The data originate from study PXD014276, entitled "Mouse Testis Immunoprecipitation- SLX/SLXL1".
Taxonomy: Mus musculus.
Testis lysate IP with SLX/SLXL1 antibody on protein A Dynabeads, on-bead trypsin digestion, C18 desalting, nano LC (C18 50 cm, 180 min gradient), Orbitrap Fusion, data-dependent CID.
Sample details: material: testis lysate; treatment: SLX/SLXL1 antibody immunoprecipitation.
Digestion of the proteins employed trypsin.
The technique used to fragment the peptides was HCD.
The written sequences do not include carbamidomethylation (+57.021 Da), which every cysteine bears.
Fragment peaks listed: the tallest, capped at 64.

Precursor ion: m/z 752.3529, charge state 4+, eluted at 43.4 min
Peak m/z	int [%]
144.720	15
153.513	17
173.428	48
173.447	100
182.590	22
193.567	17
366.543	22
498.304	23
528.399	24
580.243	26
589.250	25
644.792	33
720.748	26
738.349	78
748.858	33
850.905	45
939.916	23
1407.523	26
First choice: QQSNTCHSHLLPQPQEDQHQDTHLK
Certainty: 0.60
Measured neutral mass: 3005.382 Da
Peak assignments: 498.304 -> y4 | 738.349 -> y12++ | 850.905 -> y14++ | 644.792 -> b11-H2O++